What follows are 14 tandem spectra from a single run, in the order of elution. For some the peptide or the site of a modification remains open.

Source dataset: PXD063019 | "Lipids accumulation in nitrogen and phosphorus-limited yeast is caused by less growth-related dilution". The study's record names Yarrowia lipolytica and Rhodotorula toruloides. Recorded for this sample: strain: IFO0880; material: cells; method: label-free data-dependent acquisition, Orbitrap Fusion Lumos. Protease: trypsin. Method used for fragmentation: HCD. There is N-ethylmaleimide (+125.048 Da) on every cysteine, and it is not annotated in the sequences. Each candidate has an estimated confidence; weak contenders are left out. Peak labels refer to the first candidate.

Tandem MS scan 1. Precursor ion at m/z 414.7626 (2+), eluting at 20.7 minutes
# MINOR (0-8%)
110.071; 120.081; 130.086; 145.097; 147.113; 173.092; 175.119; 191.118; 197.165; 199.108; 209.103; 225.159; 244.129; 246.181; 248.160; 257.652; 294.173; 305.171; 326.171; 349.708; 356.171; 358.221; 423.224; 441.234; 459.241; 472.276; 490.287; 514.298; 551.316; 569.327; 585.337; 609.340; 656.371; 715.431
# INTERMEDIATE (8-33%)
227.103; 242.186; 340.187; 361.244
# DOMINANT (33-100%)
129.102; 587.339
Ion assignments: 147.113 y1 | 248.160 y2 | 361.244 y3 | 490.287 y4 | 587.339 y5 | 294.173 y5²⁺ | 715.431 y6 | 358.221 y6²⁺ | 242.186 b2 | 129.102 y1-H2O | 130.086 y1-NH3 | 472.276 y4-H2O | 569.327 y5-H2O | 349.708 y6-NH3²⁺ | 225.159 b2-NH3 | 199.108 int. PE-CO | 227.103 int. PE | 340.187 int. PEI | 441.234 int. PEIT
Shortlist: {"LKPEITK": "95%"}

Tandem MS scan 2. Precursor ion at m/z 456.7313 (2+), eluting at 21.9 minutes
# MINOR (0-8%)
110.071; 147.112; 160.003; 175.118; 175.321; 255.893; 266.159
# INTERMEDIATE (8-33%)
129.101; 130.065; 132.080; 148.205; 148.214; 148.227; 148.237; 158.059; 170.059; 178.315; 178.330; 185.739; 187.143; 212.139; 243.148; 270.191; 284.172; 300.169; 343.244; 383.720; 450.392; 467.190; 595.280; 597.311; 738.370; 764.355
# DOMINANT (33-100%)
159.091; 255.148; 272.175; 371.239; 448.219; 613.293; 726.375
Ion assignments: 147.112 y1 | 284.172 y2 | 613.293 y5 | 726.375 y6 | 300.169 b2 | 129.101 y1-H2O | 266.159 y2-H2O | 595.280 y5-H2O | 272.175 a2 | 448.219 parent-NH3²⁺ | 467.190 int. AEEH | 110.071 H immonium | 159.091 W immonium
Shortlist: {"WLAEEHK": "50%"}

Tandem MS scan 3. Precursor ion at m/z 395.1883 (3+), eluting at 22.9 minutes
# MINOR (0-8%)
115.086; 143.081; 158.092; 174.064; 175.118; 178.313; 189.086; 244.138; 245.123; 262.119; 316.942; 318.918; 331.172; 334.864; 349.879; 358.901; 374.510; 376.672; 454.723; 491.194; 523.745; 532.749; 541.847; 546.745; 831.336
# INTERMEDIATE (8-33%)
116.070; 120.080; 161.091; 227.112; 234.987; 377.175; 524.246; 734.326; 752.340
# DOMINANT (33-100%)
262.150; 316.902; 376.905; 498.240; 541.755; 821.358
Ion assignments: no assignments
Shortlist: no peptide assigned

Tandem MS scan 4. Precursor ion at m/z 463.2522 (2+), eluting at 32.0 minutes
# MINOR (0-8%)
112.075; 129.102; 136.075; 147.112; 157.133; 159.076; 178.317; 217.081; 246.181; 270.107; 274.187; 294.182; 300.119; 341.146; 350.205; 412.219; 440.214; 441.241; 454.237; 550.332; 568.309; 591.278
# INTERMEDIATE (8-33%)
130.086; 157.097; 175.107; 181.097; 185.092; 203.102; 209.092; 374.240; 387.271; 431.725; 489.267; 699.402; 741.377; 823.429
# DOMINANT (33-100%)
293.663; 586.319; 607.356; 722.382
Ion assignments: 147.112 y1 | 246.181 y2 | 374.240 y4 | 489.267 y5 | 586.319 y6 | 293.663 y6²⁺ | 699.402 y7 | 350.205 y7²⁺ | 129.102 y1-H2O | 130.086 y1-NH3 | 568.309 y6-H2O | 209.092 b2-H2O | 591.278 b6-H2O | 270.107 int. PDG | 341.146 int. PDGA | 440.214 int. PDGAV
Shortlist: {"EPLPDGAVK": "98%"}
Looks chimeric with: TTDGYLVR [z=2] - 203.102 b2 | 274.187 y2 | 387.271 y3 | 550.332 y4 | 607.356 y5 | 722.382 y6 | 823.429 y7

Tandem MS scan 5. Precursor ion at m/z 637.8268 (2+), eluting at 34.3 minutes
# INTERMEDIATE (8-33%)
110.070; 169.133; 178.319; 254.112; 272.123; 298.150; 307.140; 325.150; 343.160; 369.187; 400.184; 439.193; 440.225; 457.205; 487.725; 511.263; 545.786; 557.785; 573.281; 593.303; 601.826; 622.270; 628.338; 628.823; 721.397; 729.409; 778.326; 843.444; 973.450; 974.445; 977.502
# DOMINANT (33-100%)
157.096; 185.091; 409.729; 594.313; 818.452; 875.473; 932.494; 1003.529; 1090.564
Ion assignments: no assignments
Shortlist: not identified

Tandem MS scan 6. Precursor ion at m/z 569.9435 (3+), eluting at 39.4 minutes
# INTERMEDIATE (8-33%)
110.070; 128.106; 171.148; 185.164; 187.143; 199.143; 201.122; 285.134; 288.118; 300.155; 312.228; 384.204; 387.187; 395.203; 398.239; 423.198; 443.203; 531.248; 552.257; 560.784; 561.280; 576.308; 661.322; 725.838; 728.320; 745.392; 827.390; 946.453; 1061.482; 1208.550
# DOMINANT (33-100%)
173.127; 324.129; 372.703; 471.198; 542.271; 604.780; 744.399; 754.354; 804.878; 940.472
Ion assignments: no assignments
Shortlist: not identified

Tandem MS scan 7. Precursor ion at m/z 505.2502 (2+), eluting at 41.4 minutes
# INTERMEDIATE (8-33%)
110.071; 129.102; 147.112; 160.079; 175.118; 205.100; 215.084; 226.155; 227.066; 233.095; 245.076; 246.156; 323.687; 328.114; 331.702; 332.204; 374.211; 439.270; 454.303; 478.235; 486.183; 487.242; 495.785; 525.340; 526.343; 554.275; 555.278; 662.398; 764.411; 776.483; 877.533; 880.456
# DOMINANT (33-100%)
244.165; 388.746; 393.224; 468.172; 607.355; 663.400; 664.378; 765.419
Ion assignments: 175.118 y1 | 246.156 y2 | 393.224 y3 | 607.355 y5 | 664.378 y6 | 765.419 y7 | 880.456 y8 | 245.076 b2 | 323.687 y6-H2O²⁺ | 374.211 y7-H2O²⁺ | 227.066 b2-H2O | 328.114 b3-H2O | 486.183 b5-H2O
Shortlist: {"EDTGTLFAR": "99%"}
Looks chimeric with: MTLHAPLPK [z=2] - 147.112 y1 | 233.095 b2 | 244.165 y2 | 454.303 y4 | 525.340 y5 | 554.275 b5 | 662.398 y6 | 764.411 b7

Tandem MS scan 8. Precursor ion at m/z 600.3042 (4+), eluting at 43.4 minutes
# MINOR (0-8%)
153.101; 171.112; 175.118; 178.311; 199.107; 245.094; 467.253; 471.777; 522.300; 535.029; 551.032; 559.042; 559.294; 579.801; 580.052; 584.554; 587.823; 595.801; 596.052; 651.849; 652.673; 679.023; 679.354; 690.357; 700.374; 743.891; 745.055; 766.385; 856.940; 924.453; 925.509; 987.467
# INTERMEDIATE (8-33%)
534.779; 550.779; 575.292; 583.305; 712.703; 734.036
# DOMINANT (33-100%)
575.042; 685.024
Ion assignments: 175.118 y1 | 471.777 y8²⁺ | 522.300 y9²⁺ | 587.823 y10²⁺ | 651.849 y12²⁺ | 700.374 y13²⁺ | 467.253 y13³⁺ | 743.891 y14²⁺ | 856.940 y16²⁺ | 652.673 y18³⁺ | 685.024 y19³⁺ | 734.036 y20³⁺ | 550.779 y20⁴⁺ | 766.385 y21³⁺ | 575.042 y21⁴⁺ | 199.107 b2 | 171.112 a2 | 595.801 parent-H2O⁴⁺ | 596.052 parent-NH3⁴⁺ | 245.094 int. PM[+15.9949] | 551.032 y20⁴⁺ iso1 | 575.292 y21⁴⁺ iso1
Shortlist: {"TPM[+15.9949]PSRPESPGAMTPSINSLRR": "99%"}

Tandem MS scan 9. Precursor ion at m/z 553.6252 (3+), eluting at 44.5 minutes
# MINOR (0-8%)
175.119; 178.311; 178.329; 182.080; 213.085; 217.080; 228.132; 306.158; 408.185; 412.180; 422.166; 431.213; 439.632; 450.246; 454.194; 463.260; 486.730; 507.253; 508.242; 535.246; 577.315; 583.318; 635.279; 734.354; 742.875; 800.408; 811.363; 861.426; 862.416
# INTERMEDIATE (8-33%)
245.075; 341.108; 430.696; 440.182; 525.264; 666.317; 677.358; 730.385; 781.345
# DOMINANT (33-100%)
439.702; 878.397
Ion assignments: 175.119 y1 | 306.158 y2 | 635.279 y5 | 734.354 y6 | 862.416 y7 | 463.260 b7²⁺ | 577.315 b9²⁺ | 677.358 b11²⁺ | 742.875 b12²⁺
Shortlist: {"RREELLQVEAEMR": "90%"}
Looks chimeric with: GGIPDTDFAGR [z=2] - 228.132 b3 | 450.246 y4 | 666.317 y6 | 781.345 y7 | 878.397 y8

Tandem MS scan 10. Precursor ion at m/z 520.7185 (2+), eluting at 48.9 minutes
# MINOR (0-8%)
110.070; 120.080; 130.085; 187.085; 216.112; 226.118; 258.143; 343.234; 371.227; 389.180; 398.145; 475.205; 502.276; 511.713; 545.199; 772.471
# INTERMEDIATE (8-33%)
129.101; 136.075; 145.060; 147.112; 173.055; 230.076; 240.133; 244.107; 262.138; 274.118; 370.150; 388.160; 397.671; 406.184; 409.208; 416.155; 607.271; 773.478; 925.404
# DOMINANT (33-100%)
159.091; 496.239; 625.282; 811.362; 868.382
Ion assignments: no assignments
Shortlist: no confident match

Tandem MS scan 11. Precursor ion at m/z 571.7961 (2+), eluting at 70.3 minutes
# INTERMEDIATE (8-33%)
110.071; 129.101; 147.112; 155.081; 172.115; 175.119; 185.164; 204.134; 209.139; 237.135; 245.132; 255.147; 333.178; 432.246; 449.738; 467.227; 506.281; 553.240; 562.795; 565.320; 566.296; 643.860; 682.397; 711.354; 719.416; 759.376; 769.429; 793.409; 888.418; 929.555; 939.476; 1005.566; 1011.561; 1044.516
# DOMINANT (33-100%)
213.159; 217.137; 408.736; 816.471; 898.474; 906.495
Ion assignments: 147.112 y1 | 204.134 y2 | 333.178 y3 | 432.246 y4 | 711.354 b6 | 939.476 b8 | 129.101 y1-H2O | 562.795 parent-H2O²⁺ | 110.071 H immonium
Shortlist: {"[+42.0106]-M[+15.9949]GHIITVEGK": "45%", "PVRSPSWEGK": "5%"}
The evidence is split between these peptides.

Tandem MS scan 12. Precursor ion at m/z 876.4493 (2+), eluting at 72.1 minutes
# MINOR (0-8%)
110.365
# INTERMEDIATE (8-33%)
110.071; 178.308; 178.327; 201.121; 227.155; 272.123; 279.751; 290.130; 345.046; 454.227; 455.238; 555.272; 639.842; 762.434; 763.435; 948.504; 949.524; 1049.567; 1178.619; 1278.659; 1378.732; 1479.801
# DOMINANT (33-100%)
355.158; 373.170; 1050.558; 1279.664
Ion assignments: no assignments
Shortlist: unknown

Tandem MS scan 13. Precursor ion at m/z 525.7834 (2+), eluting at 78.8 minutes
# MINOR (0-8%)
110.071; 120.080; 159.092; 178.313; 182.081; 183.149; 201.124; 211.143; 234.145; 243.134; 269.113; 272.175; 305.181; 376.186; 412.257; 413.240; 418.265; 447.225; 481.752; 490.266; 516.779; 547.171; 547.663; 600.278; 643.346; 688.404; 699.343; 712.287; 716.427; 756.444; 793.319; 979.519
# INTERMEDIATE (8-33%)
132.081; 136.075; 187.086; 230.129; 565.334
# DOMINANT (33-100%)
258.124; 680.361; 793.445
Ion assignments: no assignments
Shortlist: unknown

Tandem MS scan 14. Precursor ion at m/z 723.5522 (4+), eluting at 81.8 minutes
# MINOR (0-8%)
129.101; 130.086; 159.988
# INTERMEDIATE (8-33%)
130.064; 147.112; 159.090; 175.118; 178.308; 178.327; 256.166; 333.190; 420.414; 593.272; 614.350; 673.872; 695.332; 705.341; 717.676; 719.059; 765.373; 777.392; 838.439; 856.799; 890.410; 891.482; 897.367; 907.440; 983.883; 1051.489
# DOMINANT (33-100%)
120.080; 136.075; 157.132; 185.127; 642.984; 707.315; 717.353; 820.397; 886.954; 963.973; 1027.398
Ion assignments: no assignments
Shortlist: unknown